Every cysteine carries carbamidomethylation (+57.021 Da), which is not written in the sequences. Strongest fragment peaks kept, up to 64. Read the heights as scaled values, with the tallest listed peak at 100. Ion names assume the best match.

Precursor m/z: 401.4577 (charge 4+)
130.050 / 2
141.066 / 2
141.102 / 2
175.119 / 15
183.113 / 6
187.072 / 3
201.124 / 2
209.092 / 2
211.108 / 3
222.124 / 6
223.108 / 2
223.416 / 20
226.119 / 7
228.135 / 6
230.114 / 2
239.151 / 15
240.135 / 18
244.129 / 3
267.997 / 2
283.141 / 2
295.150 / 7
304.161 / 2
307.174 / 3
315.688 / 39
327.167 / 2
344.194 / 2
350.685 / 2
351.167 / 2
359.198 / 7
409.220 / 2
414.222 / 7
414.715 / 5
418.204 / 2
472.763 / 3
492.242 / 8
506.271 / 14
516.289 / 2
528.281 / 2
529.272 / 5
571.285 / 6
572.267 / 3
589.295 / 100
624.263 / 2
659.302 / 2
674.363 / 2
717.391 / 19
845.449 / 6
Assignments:
ion	m/z
y1	175.119
y2	304.161
y4	492.242
y5	589.295
y5++	295.150
y6	717.391
y6++	359.198
y7	845.449
y8++	472.763
b2	244.129
b6	659.302
y5-H2O	571.285
y5-NH3	572.267
y6-NH3++	350.685
y7-H2O++	414.222
y7-NH3++	414.715
y9-H2O++	528.281
b2-H2O	226.119
b3-H2O	327.167
int. GE	187.072
int. VQ	228.135
int. TQ	230.114
Ranked matches:
- DKTQGEVQKPSTER (confidence 0.99)
Modifications: none | Elemental formula: C65H111N21O26 | Precursor mass error: +0.5 ppm | Intensity explained: 58% | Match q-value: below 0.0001 | Protein match: Elongation factor Ts, mitochondrial (EFTS, A0A151TIT2) | Location: 263-276 | Neutral mass: 1601.802 Da | Residues the ladder does not order: D1-K2, T3-E6, S11-T12

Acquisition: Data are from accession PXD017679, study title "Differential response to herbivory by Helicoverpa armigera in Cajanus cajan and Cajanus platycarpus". Species: Cajanus cajan. Sample details: material: leaf. The digesting enzyme was trypsin. Mass spectrometer used: Q Exactive HF.